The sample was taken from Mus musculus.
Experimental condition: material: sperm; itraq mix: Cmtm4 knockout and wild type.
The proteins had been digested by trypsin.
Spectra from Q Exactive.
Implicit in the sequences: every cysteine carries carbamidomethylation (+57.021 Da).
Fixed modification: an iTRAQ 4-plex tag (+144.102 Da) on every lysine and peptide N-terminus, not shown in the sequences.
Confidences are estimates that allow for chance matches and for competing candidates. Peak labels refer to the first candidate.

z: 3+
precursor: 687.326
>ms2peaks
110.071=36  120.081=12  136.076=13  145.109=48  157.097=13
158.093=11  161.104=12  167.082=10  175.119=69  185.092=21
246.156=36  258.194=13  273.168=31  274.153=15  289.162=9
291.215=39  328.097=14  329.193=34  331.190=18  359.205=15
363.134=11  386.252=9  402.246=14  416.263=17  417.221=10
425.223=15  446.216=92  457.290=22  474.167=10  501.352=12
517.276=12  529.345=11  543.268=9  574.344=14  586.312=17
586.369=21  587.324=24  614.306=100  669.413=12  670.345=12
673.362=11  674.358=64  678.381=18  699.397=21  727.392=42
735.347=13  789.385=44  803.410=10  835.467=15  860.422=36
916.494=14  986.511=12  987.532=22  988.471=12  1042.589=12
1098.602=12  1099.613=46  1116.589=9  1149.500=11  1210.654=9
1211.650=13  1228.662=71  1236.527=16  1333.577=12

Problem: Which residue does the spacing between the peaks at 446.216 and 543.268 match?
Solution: The step is 97.052; proline (P) has residue mass 97.053 and matches it.

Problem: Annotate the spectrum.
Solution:
175.119: y1 +R
289.162: y2 +N
417.221: y3 +Q
587.324: y5 +GL
674.358: y6 +S
789.385: y7 +D
860.422: y8 +A
1149.500: y10 +CQ(deam)
1236.527: y11 +S
1333.577: y12 +P
331.190: b1 +W
446.216: b2 +D
543.268: b3 +P
614.306: b4 +A
727.392: b5 +I
158.093: y1-NH3
586.312: a4
699.397: a5
474.167: PSCQ(deam) internal
145.109: cleaved tag

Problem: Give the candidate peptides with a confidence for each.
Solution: WDPAIPSCQ(deam)ADSGLQNR
Est. probability: 0.95
Other possibilities: -

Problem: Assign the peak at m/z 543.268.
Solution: The signal at m/z 543.268 corresponds to b3, namely the first 3 residues (WDP), charge 1+.

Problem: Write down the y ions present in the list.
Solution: y1, y2, y3, y5, y6, y7, y8, y10, y11 and y12.

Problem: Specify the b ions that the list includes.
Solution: b1, b2, b3, b4 and b5.